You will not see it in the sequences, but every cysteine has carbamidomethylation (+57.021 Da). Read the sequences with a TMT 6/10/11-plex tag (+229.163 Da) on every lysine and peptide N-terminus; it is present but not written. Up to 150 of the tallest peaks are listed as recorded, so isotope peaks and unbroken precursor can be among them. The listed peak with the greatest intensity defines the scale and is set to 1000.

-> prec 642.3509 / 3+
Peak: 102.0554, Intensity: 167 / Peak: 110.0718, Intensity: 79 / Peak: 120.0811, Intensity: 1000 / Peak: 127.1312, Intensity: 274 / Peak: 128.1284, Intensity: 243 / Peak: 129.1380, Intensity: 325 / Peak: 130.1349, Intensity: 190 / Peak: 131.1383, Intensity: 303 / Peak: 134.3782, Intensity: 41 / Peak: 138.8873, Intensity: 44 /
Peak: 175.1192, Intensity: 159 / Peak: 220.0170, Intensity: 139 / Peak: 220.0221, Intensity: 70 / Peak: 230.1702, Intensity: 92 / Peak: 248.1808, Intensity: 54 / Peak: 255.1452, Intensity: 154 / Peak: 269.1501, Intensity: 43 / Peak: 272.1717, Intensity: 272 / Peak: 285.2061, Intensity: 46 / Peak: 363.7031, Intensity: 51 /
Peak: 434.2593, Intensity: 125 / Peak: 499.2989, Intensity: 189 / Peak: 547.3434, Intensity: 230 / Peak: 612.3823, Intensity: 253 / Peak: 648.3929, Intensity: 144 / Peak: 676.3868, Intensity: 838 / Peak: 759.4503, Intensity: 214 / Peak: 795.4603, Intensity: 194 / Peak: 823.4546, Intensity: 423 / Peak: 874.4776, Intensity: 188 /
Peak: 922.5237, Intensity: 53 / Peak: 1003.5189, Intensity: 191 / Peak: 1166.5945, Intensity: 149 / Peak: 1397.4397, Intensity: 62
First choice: GFLEFVEDFIQVPR
Probability correct: 99%
Theoretical neutral mass: 1924.0297 Da
Precursor error: +0.6 ppm
Explained intensity: 91%
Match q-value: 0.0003
Precursor neutral mass: 1924.031 Da
Fragment ions: 102.0554 (imm E), 120.0811 (imm F), 127.1312 (tag reporter), 128.1284 (tag reporter), 129.1380 (tag reporter), 130.1349 (tag reporter), 131.1383 (tag reporter), 175.1192 (y1), 230.1702 (tag ion), 255.1452 (y2-NH3), 272.1717 (y2), 434.2593 (b2), 499.2989 (y4), 547.3434 (b3), 612.3823 (y5), 648.3929 (a4), 676.3868 (b4), 759.4503 (y6), 795.4603 (a5), 823.4546 (b5), 874.4776 (y7), 922.5237 (b6), 1003.5189 (y8), 1166.5945 (b8)

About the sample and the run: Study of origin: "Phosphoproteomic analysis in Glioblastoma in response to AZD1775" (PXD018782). Taxonomy: Homo sapiens. Digestion enzyme: trypsin. Fragmentation was carried out by HCD.